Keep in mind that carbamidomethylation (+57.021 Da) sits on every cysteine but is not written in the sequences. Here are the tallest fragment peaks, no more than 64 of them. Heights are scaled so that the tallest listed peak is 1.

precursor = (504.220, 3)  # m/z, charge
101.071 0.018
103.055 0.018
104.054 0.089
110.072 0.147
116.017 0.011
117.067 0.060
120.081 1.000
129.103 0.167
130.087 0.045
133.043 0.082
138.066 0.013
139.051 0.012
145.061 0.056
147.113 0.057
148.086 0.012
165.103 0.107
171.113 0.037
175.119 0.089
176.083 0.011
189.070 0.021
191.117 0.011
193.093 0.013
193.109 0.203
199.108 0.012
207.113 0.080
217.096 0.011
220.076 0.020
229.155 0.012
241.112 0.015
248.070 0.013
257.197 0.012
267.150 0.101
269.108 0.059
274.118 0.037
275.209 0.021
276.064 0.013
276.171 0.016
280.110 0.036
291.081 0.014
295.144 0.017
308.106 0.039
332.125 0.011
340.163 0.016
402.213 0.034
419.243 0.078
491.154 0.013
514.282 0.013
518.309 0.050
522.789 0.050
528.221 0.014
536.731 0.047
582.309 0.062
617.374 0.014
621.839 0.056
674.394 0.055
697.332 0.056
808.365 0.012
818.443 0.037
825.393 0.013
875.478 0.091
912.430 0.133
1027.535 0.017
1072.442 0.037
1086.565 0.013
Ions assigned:
  101.071 imm. Q
  117.067 a2
  120.081 imm. F
  129.103 y1-H2O
  130.087 y1-NH3
  133.043 imm. C(cam)
  145.061 b2
  147.113 y1
  220.076 CS-CO internal
  248.070 CS internal
  257.197 y2-H2O
  267.150 FF-CO internal
  274.118 b3-H2O
  275.209 y2
  276.064 DC internal
  276.171 FK internal
  280.110 FC-CO internal
  295.144 FF internal
  308.106 FC internal
  340.163 y5-H2O^2
  491.154 CSQD internal
  528.221 y8-NH3^2
  536.731 y8^2
  582.309 y4
  697.332 y5
  808.365 y6-NH3
  825.393 y6
  912.430 y7
  1072.442 y8
Assignment: GSFFCSQDCFKK
Estimated confidence: almost certain
Could also be: none close
Mods: only the fixed ones
Molecular formula: C66H95N17O20S2
Calculated monoisotopic mass: 1509.6381 Da
Bond coverage: 8 of 11
From protein: Methionine aminopeptidase (NCU06923, Q7S3D0)
Residues: 35-46
Protein's organism: Neurospora crassa

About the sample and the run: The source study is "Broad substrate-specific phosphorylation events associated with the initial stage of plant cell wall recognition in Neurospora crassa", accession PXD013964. The analysed material came from Neurospora crassa. Experimental condition: strain: FGSC 2489; genotype: wild type; medium: Vogel's salts, pre-grown on 2% sucrose; treatment: D-xylose; dose: 2 mM; time: 2 minute. Digestion enzyme: trypsin. The measurements were made on Q Exactive.